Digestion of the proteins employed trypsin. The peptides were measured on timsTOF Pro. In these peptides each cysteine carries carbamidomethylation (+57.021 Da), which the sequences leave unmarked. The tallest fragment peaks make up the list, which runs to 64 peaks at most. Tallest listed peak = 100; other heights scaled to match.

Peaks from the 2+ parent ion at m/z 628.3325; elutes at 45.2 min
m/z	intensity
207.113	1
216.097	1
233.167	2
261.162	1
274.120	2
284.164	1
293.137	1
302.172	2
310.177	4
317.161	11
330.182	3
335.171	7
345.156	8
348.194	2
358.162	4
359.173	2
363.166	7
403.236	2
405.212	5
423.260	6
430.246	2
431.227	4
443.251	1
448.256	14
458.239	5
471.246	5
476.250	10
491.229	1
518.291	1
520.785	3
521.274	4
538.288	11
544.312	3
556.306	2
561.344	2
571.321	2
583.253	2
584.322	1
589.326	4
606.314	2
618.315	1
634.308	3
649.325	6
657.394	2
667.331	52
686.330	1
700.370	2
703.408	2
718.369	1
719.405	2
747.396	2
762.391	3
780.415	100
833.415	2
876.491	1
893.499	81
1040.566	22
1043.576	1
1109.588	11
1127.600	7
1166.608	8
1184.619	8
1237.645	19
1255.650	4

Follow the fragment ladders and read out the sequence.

The precursor ion at m/z 628.3325 carries charge 2+, so its neutral mass is 1254.650 Da.

Starting from water plus a proton (19.018), the y series reads from the C-terminus:
y2 310.177: +291.159 = possibly K + Y (order not shown)
y3 423.260: +113.083 = L/I
y4 538.288: +115.028 = D
y5 667.331: +129.043 = E
y6 780.415: +113.084 = L/I
y7 893.499: +113.084 = L/I
y8 1040.566: +147.067 = F
y9 1127.600: +87.034 = S
y10 1184.619: +57.019 = G
What is left from the last y ion to MH+: 71.04 = A

b series from the N-terminal end, starting value H+ (1.007):
b? 216.097: +215.090 = possibly N + T, or Q + S (order not shown)
b? 363.166: +147.069 = F
b? 476.250: +113.084 = L/I
b? 589.326: +113.076 = L/I
b? 718.369: +129.043 = E

Partial sequence: AGSFLLEDL[gap 291.159]. I and L are not distinguished.

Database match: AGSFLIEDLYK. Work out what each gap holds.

YK accounts for the 291.159 gap (calc. 291.158).
Total: 1254.650 Da calculated, 1254.650 Da from the precursor.

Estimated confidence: very strong
Interpreted peaks: 216.097 [b3]; 233.167 [internal FL-28]; 261.162 [internal FL]; 310.177 [y2]; 330.182 [internal SFL-18]; 335.171 [a4]; 345.156 [b4-18]; 348.194 [internal SFL]; 358.162 [internal IED]; 363.166 [b4]; 405.212 [internal GSFL]; 423.260 [y3]; 448.256 [a5]; 458.239 [b5-18]; 471.246 [internal LIED]; 476.250 [b5]; 520.785 [y8^2]; 538.288 [y4]; 571.321 [b6-18]; 589.326 [b6]; 649.325 [y5-18]; 667.331 [y5]; 700.370 [b7-18]; 718.369 [b7]; 780.415 [y6]; 893.499 [y7]; 1040.566 [y8]; 1109.588 [y9-18]; 1127.600 [y9]; 1166.608 [y10-18]; 1184.619 [y10]; 1255.650 [precursor]